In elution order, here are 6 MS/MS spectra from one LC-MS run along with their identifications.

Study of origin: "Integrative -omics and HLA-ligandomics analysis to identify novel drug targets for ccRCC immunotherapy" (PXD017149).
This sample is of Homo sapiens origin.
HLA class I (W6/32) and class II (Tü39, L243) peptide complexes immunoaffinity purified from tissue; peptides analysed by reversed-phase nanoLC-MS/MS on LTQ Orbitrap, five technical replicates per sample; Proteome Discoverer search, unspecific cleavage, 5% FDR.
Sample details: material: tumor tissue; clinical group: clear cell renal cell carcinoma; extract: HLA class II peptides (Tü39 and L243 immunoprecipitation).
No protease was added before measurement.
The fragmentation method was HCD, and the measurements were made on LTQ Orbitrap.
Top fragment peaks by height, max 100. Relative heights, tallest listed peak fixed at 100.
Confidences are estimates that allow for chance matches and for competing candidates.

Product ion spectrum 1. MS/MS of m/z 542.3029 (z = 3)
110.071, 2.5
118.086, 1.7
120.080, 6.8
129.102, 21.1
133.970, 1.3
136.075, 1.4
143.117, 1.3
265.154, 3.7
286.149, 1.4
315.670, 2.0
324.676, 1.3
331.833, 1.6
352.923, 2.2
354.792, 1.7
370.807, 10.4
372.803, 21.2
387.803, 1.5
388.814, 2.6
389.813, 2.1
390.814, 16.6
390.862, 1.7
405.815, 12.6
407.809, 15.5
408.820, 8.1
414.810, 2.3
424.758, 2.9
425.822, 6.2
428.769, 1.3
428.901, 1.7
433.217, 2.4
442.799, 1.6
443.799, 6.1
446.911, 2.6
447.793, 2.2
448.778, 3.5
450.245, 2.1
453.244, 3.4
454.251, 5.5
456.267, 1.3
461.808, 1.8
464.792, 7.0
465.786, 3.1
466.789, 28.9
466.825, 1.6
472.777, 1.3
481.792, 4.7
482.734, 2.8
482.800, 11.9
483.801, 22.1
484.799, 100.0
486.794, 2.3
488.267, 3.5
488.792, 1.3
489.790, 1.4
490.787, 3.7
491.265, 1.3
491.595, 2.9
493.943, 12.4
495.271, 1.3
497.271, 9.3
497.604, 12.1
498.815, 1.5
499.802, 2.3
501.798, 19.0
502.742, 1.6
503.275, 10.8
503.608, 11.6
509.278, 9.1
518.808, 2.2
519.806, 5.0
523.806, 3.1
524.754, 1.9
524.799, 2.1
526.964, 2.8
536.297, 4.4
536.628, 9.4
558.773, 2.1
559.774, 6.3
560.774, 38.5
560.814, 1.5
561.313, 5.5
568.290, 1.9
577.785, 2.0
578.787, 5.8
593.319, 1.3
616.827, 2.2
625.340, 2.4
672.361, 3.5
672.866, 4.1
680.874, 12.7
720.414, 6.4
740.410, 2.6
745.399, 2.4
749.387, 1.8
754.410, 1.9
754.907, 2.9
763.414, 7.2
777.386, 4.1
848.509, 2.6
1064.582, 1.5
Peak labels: 118.086 y(1); 120.080 immonium F; 265.154 y(2); 286.149 b(2); 315.670 b(5)-H2O^2+; 324.676 b(5)^2+; 424.758 y(7)^2+; 433.217 b(3); 453.244 b(7)^2+; 536.297 precursor-H2O^3+; 536.628 precursor-NH3^3+; 561.313 b(4); 616.827 b(10)^2+; 672.361 b(11)-NH3^2+; 672.866 b(11)-NH3^2+ 13C; 680.874 b(11)^2+; 720.414 y(6); 745.399 b(12)-H2O^2+; 749.387 a(6); 754.410 b(12)^2+; 754.907 b(12)^2+ 13C; 777.386 b(6); 848.509 y(7); 1064.582 y(9)
Potential peptides:
1. REFKSEKGRNKFV (highly likely)
Calculated monoisotopic mass: 1623.8845 Da
Protein: Complement C3 (C3, P01024)
Species: Homo sapiens

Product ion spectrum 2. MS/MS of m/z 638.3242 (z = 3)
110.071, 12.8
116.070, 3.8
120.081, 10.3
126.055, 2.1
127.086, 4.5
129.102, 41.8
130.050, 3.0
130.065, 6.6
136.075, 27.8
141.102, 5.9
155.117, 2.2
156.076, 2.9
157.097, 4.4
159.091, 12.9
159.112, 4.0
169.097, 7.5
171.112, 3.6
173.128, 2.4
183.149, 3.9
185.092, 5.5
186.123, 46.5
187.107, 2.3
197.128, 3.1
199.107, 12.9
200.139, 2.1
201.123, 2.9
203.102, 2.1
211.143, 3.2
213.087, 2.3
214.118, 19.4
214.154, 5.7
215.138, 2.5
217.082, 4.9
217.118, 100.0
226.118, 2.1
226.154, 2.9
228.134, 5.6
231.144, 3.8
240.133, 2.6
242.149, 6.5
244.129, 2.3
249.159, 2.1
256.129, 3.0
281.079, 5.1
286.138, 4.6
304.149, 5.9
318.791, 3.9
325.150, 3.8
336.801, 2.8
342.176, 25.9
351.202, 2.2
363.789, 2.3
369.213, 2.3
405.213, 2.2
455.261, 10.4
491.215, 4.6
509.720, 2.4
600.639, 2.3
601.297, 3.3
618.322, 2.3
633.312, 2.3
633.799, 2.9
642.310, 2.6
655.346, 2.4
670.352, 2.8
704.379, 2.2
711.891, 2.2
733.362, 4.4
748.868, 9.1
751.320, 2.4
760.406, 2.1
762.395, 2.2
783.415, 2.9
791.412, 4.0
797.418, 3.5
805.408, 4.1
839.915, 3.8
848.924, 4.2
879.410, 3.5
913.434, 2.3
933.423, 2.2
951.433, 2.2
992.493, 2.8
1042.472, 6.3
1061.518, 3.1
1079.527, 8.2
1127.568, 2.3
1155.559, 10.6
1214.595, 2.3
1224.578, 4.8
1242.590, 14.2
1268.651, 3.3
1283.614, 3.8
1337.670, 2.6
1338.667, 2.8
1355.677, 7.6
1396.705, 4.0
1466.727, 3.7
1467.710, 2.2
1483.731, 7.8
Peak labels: 136.075 immonium Y; 157.097 SP-CO internal; 173.128 LS-CO internal; 185.092 SP internal; 186.123 a(2); 199.107 y(2)-H2O; 200.139 VQ-CO internal; 201.123 LS internal; 214.118 b(2); 214.154 QL-CO internal; 217.118 y(2); 228.134 VQ internal; 242.149 QL internal; 286.138 y(3)-H2O; 304.149 y(3); 325.150 b(3)-NH3; 342.176 b(3); 405.213 QLY internal; 455.261 b(4); 601.297 b(5)-NH3; 618.322 b(5); 748.868 b(12)^2+; 805.408 b(13)^2+; 839.915 b(14)-H2O^2+; 848.924 b(14)^2+
Potential peptides:
1. NVQLYKMRNGYELSPT (highly likely)
Calculated monoisotopic mass: 1911.9513 Da
Protein: Proteasome subunit beta type-2 (PSMB2, P49721)
Species: Homo sapiens

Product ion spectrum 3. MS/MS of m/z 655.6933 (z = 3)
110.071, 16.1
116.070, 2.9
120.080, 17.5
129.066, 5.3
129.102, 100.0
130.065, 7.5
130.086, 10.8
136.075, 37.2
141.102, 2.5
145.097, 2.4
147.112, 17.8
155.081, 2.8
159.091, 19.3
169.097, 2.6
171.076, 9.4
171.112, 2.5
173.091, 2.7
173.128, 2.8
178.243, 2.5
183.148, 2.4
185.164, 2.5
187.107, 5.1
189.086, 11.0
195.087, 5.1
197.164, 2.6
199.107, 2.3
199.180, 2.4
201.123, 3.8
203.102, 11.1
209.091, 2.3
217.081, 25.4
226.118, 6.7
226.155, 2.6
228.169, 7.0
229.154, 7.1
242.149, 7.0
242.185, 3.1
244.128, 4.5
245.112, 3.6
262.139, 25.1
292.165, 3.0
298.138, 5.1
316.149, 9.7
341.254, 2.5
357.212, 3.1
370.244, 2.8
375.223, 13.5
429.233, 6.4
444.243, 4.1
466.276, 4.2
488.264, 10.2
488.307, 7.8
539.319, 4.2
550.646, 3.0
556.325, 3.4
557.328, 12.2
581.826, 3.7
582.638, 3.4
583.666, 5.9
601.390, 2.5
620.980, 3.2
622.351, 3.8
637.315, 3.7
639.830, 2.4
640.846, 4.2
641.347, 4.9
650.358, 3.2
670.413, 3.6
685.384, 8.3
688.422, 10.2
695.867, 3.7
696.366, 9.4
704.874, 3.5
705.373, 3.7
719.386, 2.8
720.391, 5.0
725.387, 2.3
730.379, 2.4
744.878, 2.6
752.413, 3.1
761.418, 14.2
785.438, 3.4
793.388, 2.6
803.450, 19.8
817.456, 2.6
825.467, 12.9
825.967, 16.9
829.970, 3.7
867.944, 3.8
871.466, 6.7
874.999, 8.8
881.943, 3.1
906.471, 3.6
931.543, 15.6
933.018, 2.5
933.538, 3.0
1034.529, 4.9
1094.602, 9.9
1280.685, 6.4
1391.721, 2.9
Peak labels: 129.102 y(1)-H2O; 130.086 y(1)-NH3; 136.075 immonium Y; 147.112 y(1); 159.091 immonium W; 173.128 SL-CO internal; 189.086 a(2); 201.123 SL internal; 217.081 b(2); 228.169 VK internal; 242.149 IQ internal; 242.185 KI internal; 244.128 y(2)-H2O; 245.112 y(2)-NH3; 262.139 y(2); 292.165 YK internal; 298.138 b(3)-H2O; 316.149 b(3); 341.254 VKI internal; 357.212 y(3)-H2O; 370.244 KIQ internal; 375.223 y(3); 429.233 DSLL internal; 444.243 b(4); 466.276 y(8)^2+; 488.307 y(4); 539.319 b(5)-H2O; 550.646 y(13)^3+; 556.325 KIQW internal; 557.328 b(5); 583.666 y(14)^3+; 601.390 y(5); 640.846 y(10)^2+; 641.347 y(10)^2+ 13C; 670.413 y(6)-H2O; 685.384 b(6); 688.422 y(6); 695.867 y(11)-H2O^2+; 696.366 y(11)-NH3^2+; 704.874 y(11)^2+; 705.373 y(11)^2+ 13C; 730.379 b(12)-H2O^2+; 752.413 y(12)-H2O^2+; 761.418 y(12)^2+; 785.438 y(7)-H2O; 803.450 y(7); 825.467 y(13)^2+; 825.967 y(13)^2+ 13C; 871.466 b(7); 874.999 y(14)^2+; 931.543 y(8); 1034.529 b(8); 1094.602 y(9); 1280.685 y(10); 1391.721 y(11)-NH3
Potential peptides:
1. TDVKIQWYKDSLLLDK (almost certain)
Calculated monoisotopic mass: 1964.0619 Da
Protein: Interleukin-1 receptor type 2 (IL1R2, P27930)
Species: Homo sapiens

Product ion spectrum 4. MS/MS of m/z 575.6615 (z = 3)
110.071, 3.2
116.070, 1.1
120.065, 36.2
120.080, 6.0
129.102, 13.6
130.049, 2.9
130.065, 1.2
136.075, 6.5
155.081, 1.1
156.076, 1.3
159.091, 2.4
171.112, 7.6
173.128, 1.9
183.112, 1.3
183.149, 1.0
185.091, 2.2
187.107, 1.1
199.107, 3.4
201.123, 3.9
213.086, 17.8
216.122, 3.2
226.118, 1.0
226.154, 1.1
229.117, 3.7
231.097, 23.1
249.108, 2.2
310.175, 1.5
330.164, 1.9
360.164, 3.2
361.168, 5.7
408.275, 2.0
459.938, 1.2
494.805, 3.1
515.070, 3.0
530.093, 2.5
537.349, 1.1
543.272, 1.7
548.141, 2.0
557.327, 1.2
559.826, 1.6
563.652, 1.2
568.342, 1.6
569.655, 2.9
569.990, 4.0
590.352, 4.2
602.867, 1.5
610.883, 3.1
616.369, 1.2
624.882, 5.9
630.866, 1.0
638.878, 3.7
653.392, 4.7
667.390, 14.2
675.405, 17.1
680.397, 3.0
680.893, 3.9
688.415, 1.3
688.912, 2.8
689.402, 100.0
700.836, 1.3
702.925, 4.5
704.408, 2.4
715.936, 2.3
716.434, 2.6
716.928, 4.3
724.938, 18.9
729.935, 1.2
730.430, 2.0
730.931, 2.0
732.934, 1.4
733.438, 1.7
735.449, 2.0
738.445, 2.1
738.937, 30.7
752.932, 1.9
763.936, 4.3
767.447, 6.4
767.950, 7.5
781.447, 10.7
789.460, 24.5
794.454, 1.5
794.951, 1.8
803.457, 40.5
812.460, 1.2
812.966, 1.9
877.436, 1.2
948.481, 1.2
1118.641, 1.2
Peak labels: 120.065 y(1); 120.080 immonium F; 171.112 a(2); 199.107 b(2); 201.123 EV-CO internal; 229.117 EV internal; 231.097 y(2)-H2O; 249.108 y(2); 330.164 y(3)-H2O; 494.805 b(9)^2+; 537.349 PRLVA internal; 559.826 b(10)-NH3^2+; 568.342 b(10)^2+; 569.655 precursor-H2O^3+; 569.990 precursor-NH3^3+; 616.369 b(11)-NH3^2+; 624.882 b(11)^2+; 680.397 b(12)-H2O^2+; 680.893 b(12)-NH3^2+; 689.402 b(12)^2+; 729.935 b(13)-H2O^2+; 730.430 b(13)-H2O^2+ 13C; 730.931 b(13)-H2O^2+ 13C2; 735.449 b(7); 738.937 b(13)^2+; 763.936 y(13)^2+; 794.454 b(14)-H2O^2+; 794.951 b(14)-NH3^2+; 803.457 b(14)^2+; 812.460 y(14)^2+; 812.966 y(14)^2+ 13C; 1118.641 b(10)-NH3
Potential peptides:
1. TPPRLVAPRFLEVET (almost certain)
Calculated monoisotopic mass: 1723.9621 Da
Protein: Intercellular adhesion molecule 3 (ICAM3, P32942)
Species: Homo sapiens

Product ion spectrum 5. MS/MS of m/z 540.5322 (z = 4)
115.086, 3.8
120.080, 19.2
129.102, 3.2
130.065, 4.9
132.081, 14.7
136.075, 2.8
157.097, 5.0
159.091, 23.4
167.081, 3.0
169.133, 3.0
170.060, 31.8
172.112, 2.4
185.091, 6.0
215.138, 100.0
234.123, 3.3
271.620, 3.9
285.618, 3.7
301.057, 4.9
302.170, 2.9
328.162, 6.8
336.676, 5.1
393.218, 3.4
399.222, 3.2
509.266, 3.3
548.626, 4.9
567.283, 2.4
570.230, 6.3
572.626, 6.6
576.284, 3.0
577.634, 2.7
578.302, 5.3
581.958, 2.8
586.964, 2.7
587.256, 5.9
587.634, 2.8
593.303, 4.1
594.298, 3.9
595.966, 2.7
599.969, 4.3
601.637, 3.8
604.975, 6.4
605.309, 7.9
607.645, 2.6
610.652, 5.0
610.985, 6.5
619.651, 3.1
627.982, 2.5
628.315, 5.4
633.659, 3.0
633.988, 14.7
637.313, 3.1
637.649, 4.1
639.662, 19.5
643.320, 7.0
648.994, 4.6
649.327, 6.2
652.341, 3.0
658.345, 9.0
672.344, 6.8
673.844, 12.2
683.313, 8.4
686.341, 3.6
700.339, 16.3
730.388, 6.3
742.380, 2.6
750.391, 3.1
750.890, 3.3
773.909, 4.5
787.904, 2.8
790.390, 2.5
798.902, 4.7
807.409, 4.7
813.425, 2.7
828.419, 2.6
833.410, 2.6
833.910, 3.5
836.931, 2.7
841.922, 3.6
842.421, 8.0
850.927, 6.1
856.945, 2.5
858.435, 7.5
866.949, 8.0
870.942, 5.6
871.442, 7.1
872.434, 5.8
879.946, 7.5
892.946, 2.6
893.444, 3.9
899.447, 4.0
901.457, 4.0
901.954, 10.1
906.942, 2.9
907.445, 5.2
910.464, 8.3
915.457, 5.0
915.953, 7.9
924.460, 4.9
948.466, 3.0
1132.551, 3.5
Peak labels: 120.080 immonium F; 159.091 immonium W; 215.138 y(2); 285.618 b(4)-NH3^2+; 302.170 y(3); 399.222 y(4); 570.230 b(4)-NH3; 587.256 b(4); 587.634 b(13)^3+; 593.303 b(9)^2+; 648.994 b(15)^3+; 649.327 b(15)^3+ 13C; 658.345 y(16)^3+; 672.344 a(5); 673.844 y(11)^2+; 683.313 b(5)-NH3; 686.341 b(10)^2+; 700.339 b(5); 730.388 y(12)^2+; 750.391 b(11)^2+; 750.890 b(11)^2+ 13C; 798.902 b(12)-NH3^2+; 807.409 b(12)^2+; 813.425 b(6); 872.434 b(13)-NH3^2+
Potential peptides:
1. WDRELISERWKNFPSPV (almost certain)
Calculated monoisotopic mass: 2158.0960 Da
Protein: Hemopexin (HPX, P02790)
Species: Homo sapiens

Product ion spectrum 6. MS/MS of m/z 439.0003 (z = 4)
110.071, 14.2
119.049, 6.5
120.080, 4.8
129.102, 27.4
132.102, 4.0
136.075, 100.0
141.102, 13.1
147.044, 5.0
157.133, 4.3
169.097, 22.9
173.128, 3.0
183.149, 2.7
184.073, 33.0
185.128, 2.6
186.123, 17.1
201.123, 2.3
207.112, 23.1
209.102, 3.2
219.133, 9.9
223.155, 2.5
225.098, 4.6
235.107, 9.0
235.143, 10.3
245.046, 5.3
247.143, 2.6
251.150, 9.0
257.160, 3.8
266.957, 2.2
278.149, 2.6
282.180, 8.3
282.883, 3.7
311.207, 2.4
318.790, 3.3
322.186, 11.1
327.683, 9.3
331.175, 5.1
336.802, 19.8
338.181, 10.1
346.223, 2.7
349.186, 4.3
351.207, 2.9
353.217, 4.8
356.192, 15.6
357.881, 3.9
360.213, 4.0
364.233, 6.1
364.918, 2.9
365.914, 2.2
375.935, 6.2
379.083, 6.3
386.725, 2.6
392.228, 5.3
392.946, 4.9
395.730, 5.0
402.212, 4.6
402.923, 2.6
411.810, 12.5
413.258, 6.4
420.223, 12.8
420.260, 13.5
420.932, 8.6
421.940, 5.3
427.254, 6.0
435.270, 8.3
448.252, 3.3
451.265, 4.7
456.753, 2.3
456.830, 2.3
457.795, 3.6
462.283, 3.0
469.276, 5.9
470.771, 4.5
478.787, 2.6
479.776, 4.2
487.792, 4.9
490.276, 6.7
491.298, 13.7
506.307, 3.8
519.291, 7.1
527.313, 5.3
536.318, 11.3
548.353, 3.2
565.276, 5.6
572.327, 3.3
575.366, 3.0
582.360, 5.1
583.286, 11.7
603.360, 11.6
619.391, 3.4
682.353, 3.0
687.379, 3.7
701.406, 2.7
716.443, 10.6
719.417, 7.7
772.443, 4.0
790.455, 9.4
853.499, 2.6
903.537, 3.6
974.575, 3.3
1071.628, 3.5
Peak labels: 110.071 immonium H; 132.102 y(1); 136.075 immonium Y; 141.102 PA-CO internal; 157.133 AI-CO internal; 169.097 PA internal; 185.128 AI internal; 186.123 GK internal; 201.123 y(2)-H2O; 207.112 a(2); 209.102 AH internal; 219.133 y(2); 223.155 HL-CO internal; 225.098 HS internal; 235.107 b(2); 235.143 y(4)^2+; 251.150 HL internal; 257.160 AGK internal; 282.180 PAI internal; 322.186 IAH internal; 338.181 y(3)-H2O; 349.186 GKY internal; 351.207 y(6)-H2O^2+; 353.217 PAIA internal; 356.192 y(3); 357.881 y(10)^3+; 360.213 y(6)^2+; 364.233 HLI internal; 386.725 y(7)-H2O^2+; 392.228 a(4); 395.730 y(7)^2+; 402.212 b(4)-H2O; 420.223 b(4); 435.270 IAHL internal; 448.252 GKYV internal; 451.265 y(4)-H2O; 469.276 y(4); 478.787 y(9)-H2O^2+; 487.792 y(9)^2+; 490.276 PAIAH internal; 527.313 y(10)-H2O^2+; 536.318 y(10)^2+; 565.276 b(5)-H2O; 582.360 y(5); 583.286 b(5); 603.360 PAIAHL internal; 682.353 b(6); 701.406 y(6)-H2O; 719.417 y(6); 772.443 y(7)-H2O; 790.455 y(7); 903.537 y(8); 974.575 y(9); 1071.628 y(10)
Potential peptides:
1. YAGKYVPAIAHLIHSL (almost certain)
Calculated monoisotopic mass: 1751.9723 Da
Protein: Probable serine carboxypeptidase CPVL (CPVL, Q9H3G5)
Species: Homo sapiens